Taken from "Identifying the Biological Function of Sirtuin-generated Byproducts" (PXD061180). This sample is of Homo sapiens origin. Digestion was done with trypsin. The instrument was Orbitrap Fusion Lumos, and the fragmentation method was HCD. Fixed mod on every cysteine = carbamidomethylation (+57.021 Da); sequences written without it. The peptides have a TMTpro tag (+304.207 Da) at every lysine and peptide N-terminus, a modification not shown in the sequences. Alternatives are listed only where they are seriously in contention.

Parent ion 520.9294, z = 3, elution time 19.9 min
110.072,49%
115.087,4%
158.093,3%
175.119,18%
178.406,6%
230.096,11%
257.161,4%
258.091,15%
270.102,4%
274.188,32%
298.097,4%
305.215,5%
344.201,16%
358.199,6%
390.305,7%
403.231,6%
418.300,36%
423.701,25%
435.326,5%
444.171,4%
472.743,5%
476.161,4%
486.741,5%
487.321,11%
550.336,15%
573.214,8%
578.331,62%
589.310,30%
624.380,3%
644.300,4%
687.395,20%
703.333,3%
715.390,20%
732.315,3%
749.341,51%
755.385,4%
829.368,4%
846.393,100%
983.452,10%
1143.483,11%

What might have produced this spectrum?
LCHPCWEVR (0.99)

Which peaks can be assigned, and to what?
imm(H) (110.072), y1-NH3 (158.093), y1 (175.119), int. PC-CO (230.096), y2-NH3 (257.161), int. PC (258.091), int. CH-CO (270.102), y2 (274.188), int. CH (298.097), intact tag (305.215), b3^2 (358.199), a1 (390.305), y3 (403.231), b1 (418.300), y6^2 (423.701), int. PCW (444.171), int. CWE (476.161), b5^2 (486.741), a2 (550.336), int. PCWE (573.214), b2 (578.331), y4 (589.310), b7^2 (644.300), a3 (687.395), b3 (715.390), y5-NH3 (732.315), y5 (749.341), y6-NH3 (829.368), y6 (846.393), y7 (983.452), y8 (1143.483)